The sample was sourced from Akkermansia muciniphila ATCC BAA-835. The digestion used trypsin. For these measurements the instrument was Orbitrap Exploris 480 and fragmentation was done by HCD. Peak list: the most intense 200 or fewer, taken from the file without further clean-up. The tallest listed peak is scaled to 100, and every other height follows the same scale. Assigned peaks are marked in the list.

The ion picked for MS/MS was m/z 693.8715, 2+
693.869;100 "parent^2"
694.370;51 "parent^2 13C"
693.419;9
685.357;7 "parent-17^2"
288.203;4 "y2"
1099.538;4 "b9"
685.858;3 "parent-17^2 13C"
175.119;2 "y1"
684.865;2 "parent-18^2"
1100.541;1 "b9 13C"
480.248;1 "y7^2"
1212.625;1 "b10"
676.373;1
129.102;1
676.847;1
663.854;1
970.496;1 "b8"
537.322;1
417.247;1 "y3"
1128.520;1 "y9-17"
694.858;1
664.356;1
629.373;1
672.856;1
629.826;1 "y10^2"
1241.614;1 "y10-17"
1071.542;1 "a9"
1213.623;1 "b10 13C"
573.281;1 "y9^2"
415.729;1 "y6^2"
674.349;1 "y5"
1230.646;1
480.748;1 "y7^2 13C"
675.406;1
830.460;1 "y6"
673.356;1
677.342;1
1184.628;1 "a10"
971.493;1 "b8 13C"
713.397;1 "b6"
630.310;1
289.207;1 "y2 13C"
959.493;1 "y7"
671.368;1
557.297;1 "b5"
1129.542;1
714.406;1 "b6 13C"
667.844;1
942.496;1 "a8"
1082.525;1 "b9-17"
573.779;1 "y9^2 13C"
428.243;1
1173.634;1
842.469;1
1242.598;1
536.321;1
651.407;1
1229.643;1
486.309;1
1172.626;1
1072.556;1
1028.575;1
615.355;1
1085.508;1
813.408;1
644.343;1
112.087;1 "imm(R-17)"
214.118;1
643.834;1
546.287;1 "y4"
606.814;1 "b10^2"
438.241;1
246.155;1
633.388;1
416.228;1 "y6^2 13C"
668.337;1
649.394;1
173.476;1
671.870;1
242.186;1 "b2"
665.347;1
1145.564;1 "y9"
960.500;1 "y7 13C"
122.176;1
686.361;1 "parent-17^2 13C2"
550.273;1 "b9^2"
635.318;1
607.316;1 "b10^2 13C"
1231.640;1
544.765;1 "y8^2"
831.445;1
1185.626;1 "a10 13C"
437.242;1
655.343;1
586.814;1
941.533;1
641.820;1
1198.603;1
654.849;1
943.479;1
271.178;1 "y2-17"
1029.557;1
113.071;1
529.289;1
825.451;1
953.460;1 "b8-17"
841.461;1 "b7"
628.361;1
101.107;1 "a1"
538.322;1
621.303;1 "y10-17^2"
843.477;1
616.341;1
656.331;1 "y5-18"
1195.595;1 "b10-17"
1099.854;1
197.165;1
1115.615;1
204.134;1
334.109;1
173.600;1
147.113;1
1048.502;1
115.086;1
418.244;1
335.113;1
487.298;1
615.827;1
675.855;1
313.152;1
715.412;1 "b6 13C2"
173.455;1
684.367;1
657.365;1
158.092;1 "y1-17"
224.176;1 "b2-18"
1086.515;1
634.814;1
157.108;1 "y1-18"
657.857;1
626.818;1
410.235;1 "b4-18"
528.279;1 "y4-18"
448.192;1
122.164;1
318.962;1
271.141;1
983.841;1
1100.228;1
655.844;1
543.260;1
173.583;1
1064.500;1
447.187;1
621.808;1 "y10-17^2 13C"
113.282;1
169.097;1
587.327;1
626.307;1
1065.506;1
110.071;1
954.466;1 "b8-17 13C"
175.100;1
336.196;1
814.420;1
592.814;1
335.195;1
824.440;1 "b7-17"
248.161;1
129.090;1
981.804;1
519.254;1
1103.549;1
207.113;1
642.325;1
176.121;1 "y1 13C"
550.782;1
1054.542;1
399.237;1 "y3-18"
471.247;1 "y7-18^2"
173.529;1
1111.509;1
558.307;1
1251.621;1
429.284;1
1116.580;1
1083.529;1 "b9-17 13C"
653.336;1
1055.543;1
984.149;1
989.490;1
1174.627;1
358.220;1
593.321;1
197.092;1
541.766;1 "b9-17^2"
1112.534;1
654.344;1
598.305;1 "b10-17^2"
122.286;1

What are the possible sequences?
KLGEERQEELR
Assignment confidence: 99%
Probably mixed in: VNGSSVQVEGPKGK [z=2] - 147.113 -> y1; 204.134 -> y2; 214.118 -> b2; 271.141 -> b3; 429.284 -> y4; 842.469 -> y8; 1028.575 -> y10; 1115.615 -> y11; 1172.626 -> y12